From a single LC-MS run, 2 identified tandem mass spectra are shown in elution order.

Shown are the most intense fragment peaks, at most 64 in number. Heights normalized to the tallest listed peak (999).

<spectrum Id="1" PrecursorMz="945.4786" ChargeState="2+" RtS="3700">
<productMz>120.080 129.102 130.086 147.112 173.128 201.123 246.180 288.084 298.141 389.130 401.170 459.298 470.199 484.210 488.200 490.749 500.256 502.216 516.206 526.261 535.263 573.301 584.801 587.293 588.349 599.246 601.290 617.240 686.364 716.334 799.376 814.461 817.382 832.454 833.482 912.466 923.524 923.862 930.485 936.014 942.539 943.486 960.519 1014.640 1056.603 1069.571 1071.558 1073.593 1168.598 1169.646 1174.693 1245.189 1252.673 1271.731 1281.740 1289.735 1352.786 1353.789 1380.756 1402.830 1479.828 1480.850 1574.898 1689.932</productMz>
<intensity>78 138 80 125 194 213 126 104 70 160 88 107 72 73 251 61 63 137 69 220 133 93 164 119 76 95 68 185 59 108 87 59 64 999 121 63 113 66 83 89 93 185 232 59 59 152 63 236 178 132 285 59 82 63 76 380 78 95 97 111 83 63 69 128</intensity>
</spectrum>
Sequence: VTDGDLDTLQPFENVVK
Posterior probability: 0.99
Share of listed intensity explained: 41% | Backbone bonds with an ion: 9 of 16
Ion assignments:
| m/z | ion |
|---|---|
| 147.11 | y_1 |
| 246.18 | y_2 |
| 459.30 | y_4 |
| 832.45 | y_7 |
| 960.52 | y_8 |
| 1073.59 | y_9 |
| 201.12 | b_2 |
| 488.20 | b_5 |
| 601.29 | b_6 |
| 129.10 | y_1-H2O |
| 130.09 | y_1-NH3 |
| 814.46 | y_7-H2O |
| 943.49 | y_8-NH3 |
| 298.14 | b_3-H2O |
| 173.13 | a_2 |
| 288.08 | internal DGD |
| 389.13 | internal TDGD |
| 120.08 | imm F |

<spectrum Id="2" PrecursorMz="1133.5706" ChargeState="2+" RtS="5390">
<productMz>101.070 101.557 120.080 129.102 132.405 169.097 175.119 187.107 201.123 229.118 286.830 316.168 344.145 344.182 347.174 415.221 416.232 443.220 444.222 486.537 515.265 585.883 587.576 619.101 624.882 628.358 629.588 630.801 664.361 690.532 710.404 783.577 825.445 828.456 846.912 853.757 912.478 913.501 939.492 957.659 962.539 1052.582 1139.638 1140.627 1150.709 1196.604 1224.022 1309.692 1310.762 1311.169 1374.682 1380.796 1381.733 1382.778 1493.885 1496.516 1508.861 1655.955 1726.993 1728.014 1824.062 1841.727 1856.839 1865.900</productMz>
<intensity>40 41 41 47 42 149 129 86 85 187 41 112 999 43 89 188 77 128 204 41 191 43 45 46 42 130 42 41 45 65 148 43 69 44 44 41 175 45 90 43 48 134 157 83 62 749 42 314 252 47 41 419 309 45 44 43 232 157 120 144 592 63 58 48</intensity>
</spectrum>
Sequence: VEDVPAFQALGSLNDLQFFR
Posterior probability: 0.90
Share of listed intensity explained: 45% | Backbone bonds with an ion: 7 of 19
Ion assignments:
| m/z | ion |
|---|---|
| 175.12 | y_1 |
| 710.40 | y_5 |
| 1196.60 | y_10 |
| 1309.69 | y_11 |
| 912.48 | y_16++ |
| 229.12 | b_2 |
| 344.15 | b_3 |
| 443.22 | b_4 |
| 201.12 | a_2 |
| 415.22 | a_4 |
| 316.17 | internal PAF |
| 347.17 | internal AFQ |
| 444.22 | internal PAFQ |
| 515.27 | internal PAFQA |
| 101.07 | imm Q |
| 120.08 | imm F |

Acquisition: The sample comes from Homo sapiens. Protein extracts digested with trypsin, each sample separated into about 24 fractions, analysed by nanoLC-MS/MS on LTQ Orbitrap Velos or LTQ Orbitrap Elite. Peptide fragmentation: HCD.